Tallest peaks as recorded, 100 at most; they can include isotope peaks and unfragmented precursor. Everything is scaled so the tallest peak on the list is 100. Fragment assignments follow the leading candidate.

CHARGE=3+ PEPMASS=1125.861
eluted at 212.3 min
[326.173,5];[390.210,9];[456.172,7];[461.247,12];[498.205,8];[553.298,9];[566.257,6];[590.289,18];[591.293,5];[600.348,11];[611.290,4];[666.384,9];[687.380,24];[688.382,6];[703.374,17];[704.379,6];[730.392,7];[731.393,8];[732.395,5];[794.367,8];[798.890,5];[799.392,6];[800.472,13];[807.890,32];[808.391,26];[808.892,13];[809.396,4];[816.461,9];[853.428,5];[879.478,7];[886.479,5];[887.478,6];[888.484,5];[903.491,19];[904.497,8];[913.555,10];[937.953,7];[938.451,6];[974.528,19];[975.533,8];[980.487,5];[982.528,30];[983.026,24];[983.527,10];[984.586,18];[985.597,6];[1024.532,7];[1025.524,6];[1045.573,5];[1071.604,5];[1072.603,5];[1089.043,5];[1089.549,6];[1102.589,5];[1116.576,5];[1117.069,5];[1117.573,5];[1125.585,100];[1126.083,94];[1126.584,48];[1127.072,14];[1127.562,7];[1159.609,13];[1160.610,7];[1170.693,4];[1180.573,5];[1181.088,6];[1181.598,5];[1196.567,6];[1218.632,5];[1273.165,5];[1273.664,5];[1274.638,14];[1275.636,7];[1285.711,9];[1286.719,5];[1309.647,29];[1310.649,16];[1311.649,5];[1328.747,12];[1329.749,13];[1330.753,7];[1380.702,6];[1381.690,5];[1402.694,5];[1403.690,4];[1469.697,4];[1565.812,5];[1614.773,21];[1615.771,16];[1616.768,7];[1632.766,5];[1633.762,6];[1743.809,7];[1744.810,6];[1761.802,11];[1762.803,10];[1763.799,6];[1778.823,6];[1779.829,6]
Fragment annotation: y3 at 390.210, y4 at 461.247, y5 at 590.289, y6 at 703.374, y7 at 816.461, y8 at 903.491, y9 at 974.528, y10 at 1045.573, y11 at 1102.589, y12 at 1159.609, y13 at 1274.638, y15 at 1402.694, y17 at 1614.773, y17++ at 807.890, y18 at 1743.809, b6 at 553.298, b7 at 666.384, b11 at 1024.532, b15 at 1469.697, b16 at 1632.766, b17 at 1761.802, y17-H2O++ at 798.890, internal IPD at 326.173, internal PDGAD at 456.172, y5 iso1 at 591.293, y6 iso1 at 704.379, y17-H2O++ iso1 at 799.392, y17++ iso1 at 808.391, y17++ iso2 at 808.892, y17++ iso3 at 809.396, y8 iso1 at 904.497, y9 iso1 at 975.533, y12 iso1 at 1160.610, y13 iso1 at 1275.636, y15 iso1 at 1403.690, y17 iso1 at 1615.771, y17 iso2 at 1616.768, b16 iso1 at 1633.762, y18 iso1 at 1744.810, b17 iso1 at 1762.803, b17 iso2 at 1763.799
Sequence: GGIPDIISDGVN[+0.9840]GC[+57.0215]LYEPDGADGGAASLIEASQR
Estimated confidence: 95%
Formula: C141H223N39O55S
Calculated mass: 3374.5572 Da
Matched intensity: 37%
Bond coverage: 18 of 33
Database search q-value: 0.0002

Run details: Conditions of this sample: organism: Synechococcus; treatment: cyanophage infection. Enzymatic digestion was performed using trypsin. For these measurements the instrument was Q Exactive and fragmentation was done by HCD.